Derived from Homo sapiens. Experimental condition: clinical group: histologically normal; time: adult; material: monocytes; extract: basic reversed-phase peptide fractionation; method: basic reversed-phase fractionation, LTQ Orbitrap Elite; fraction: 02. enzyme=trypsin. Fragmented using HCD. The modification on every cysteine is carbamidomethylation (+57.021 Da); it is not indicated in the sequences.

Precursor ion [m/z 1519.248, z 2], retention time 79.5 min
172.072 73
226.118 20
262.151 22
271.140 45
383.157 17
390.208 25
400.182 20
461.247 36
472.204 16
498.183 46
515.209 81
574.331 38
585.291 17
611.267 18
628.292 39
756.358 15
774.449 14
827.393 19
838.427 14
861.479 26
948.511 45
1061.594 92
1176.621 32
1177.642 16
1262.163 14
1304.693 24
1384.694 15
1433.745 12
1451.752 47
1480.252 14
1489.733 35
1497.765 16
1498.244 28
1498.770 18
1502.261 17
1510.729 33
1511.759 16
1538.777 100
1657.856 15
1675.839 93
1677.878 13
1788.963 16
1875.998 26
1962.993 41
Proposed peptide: [Carbamyl]-QVEDLQATFSSIHSFQDLSSSILAQSR (99%)
Modified residues: carbamylation on the N-terminus
Elemental formula: C130H205N37O47
Calculated monoisotopic mass: 3036.4789 Da
Matched intensity: 77%
Order not shown by the fragments: T8-F9, S10-I12, S21-I22, S26-R27
Annotation: 172.072: b1; 262.151: y2; 271.140: b2; 383.157: b3-NH3; 390.208: y3; 400.182: b3; 461.247: y4; 498.183: b4-NH3; 515.209: b4; 574.331: y5; 611.267: b5-NH3; 628.292: b5; 756.358: b6; 774.449: y7; 827.393: b7; 838.427: y15^2; 861.479: y8; 948.511: y9; 1061.594: y10; 1176.621: y11; 1304.693: y12; 1433.745: y13-H2O; 1451.752: y13; 1510.729: precursor-NH3^2; 1538.777: y14; 1675.839: y15; 1962.993: y18